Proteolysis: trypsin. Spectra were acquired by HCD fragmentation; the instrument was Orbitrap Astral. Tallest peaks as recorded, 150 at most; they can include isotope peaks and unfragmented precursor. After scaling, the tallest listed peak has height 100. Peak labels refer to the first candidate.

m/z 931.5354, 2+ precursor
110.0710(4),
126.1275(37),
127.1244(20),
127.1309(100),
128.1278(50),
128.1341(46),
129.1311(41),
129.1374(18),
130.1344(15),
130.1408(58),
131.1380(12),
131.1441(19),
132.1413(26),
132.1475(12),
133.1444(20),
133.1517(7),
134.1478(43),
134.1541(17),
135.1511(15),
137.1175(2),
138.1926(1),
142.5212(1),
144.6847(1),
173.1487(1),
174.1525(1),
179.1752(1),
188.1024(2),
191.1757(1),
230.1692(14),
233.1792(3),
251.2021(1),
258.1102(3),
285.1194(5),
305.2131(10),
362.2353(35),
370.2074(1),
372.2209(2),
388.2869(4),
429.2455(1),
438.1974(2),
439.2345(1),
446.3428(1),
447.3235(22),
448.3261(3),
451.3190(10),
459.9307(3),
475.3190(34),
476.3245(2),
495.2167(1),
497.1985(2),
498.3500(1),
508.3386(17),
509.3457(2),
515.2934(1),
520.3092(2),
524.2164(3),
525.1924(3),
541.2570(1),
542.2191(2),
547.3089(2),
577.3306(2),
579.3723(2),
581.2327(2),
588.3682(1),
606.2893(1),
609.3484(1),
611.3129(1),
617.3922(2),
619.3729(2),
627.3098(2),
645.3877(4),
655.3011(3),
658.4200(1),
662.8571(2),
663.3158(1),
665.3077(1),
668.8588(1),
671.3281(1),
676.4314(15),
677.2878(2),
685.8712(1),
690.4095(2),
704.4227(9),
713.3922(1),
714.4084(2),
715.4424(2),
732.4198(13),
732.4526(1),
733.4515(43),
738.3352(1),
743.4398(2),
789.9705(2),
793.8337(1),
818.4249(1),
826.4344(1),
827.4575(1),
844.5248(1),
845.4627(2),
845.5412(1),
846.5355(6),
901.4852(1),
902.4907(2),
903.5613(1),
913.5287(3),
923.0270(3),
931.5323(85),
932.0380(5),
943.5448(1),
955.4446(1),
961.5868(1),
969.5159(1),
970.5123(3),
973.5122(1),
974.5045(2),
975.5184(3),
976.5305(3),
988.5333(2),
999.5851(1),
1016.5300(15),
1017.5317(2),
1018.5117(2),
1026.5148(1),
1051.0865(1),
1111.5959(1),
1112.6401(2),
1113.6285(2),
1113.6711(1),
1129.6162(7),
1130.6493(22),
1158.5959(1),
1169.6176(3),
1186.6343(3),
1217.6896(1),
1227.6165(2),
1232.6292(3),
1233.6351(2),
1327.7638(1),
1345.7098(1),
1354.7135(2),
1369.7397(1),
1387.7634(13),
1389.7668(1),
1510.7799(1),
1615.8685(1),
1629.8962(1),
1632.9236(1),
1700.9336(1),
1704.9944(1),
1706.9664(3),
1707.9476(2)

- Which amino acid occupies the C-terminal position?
  Lysine (K).

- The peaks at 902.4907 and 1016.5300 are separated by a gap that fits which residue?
  Here the gap is 114.0393, a match for asparagine (N) with its residue mass of 114.0429.

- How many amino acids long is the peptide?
  14 residues in total.

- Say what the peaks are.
  y_1 +K(tmtpro) = 451.32; y_2 +G = 508.34; y_3 +A = 579.37; y_4 +P = 676.43; y_5 +G = 733.45; y_6 +I = 846.54; y_9 +P(ox)GN = 1130.65; y_10 +S = 1217.69; y_10++ = 609.35; y_12 +P(ox)G = 1387.76; b_1 +(tmtpro)-G = 362.24; b_2 +L = 475.32; b_3 +P(ox) = 588.37; b_4 +G = 645.39; b_5 +S = 732.42; b_6 +P(ox) = 845.46; b_7 +G = 902.49; b_8 +N = 1016.53; b_9 +I = 1129.62; b_10 +G = 1186.63; b_12 +PA = 1354.71; y_4-H2O = 658.42; y_7-NH3 = 943.54; y_9-NH3 = 1113.63; y_12-H2O = 1369.74; y_12-NH3++ = 685.87; b_5-H2O = 714.41; b_6-H2O = 827.46; b_9-H2O = 1111.60; b_10-NH3 = 1169.62; a_2 = 447.32; a_4 = 617.39; a_5 = 704.42; a_8 = 988.53; prec-NH3++ = 923.03; prec++ = 931.53; internal-P(ox)GS = 258.11; internal-P(ox)GN = 285.12; internal-P(ox)GSP(ox)GN = 542.22; whole tag = 305.21; reporter = 126.13; reporter = 127.12; reporter = 127.13; reporter = 128.13; reporter = 128.13; reporter = 129.13; reporter = 129.14; reporter = 130.13; reporter = 130.14; reporter = 131.14; reporter = 131.14; reporter = 132.14; reporter = 132.15; reporter = 133.14; reporter = 133.15; reporter = 134.15; reporter = 134.15; reporter = 135.15; a_2 iso1 = 448.33; b_2 iso1 = 476.32; y_2 iso1 = 509.35; prec++ iso1 = 932.04; b_8 iso1 = 1017.53

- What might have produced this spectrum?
  (tmtpro)-GLP(ox)GSP(ox)GNIGPAGK(tmtpro) (probable)

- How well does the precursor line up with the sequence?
  The theoretical value, m/z 931.5350, yields a relative error of +0.4 ppm.

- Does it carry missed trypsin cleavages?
  The peptide contains none.